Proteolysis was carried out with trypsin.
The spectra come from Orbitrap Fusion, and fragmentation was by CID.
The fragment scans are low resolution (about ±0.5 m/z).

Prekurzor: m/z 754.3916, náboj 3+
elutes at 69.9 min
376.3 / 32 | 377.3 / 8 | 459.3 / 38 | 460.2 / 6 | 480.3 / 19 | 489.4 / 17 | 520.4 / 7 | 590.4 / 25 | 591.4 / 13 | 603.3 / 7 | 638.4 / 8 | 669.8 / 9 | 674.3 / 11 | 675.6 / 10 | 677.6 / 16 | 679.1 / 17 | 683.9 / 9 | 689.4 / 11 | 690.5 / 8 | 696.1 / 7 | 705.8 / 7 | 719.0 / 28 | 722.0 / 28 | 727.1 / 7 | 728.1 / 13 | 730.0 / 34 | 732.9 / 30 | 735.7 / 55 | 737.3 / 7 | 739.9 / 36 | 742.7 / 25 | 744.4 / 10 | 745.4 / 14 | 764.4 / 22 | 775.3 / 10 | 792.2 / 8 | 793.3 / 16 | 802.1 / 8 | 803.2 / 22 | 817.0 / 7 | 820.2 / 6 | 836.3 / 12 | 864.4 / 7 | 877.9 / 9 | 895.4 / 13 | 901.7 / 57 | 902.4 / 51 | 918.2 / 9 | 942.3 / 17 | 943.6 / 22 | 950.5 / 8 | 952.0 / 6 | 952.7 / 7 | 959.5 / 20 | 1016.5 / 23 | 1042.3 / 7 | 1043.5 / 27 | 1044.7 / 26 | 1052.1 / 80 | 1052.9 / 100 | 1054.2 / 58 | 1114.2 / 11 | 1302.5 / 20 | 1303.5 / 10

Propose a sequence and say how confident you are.
[TMT6plex]-NDGSAERPYFMSSTLK[TMT6plex] - almost certain

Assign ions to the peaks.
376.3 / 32 y1 | 377.3 / 8 y1 iso1 | 459.3 / 38 b2 | 460.2 / 6 b2 iso1 | 480.3 / 19 b7++ | 489.4 / 17 y2 | 520.4 / 7 none | 590.4 / 25 y3 | 591.4 / 13 none | 603.3 / 7 none | 638.4 / 8 none | 669.8 / 9 none | 674.3 / 11 b5 | 675.6 / 10 none | 677.6 / 16 y4 | 679.1 / 17 none | 683.9 / 9 b10++ | 689.4 / 11 none | 690.5 / 8 none | 696.1 / 7 none | 705.8 / 7 none | 719.0 / 28 none | 722.0 / 28 none | 727.1 / 7 none | 728.1 / 13 none | 730.0 / 34 y10++ | 732.9 / 30 none | 735.7 / 55 none | 737.3 / 7 none | 739.9 / 36 none | 742.7 / 25 none | 744.4 / 10 none | 745.4 / 14 none | 764.4 / 22 y5 | 775.3 / 10 none | 792.2 / 8 none | 793.3 / 16 b12++ | 802.1 / 8 none | 803.2 / 22 b6 | 817.0 / 7 none | 820.2 / 6 none | 836.3 / 12 b13++ | 864.4 / 7 y13-H2O++ | 877.9 / 9 b14-H2O++ | 895.4 / 13 y6 | 901.7 / 57 none | 902.4 / 51 y14++ | 918.2 / 9 none | 942.3 / 17 none | 943.6 / 22 b15++ | 950.5 / 8 y15-H2O++ | 952.0 / 6 none | 952.7 / 7 none | 959.5 / 20 b7 or y15++ | 1016.5 / 23 none | 1042.3 / 7 none | 1043.5 / 27 none | 1044.7 / 26 none | 1052.1 / 80 none | 1052.9 / 100 none | 1054.2 / 58 none | 1114.2 / 11 none | 1302.5 / 20 none | 1303.5 / 10 none

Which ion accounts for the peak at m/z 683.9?
m/z 683.9 is identified as b10++, representing the first 10 residues (NDGSAERPYF), charge 2+.

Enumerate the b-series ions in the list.
b2, b5, b6, b7, b10, b12, b13 and b15.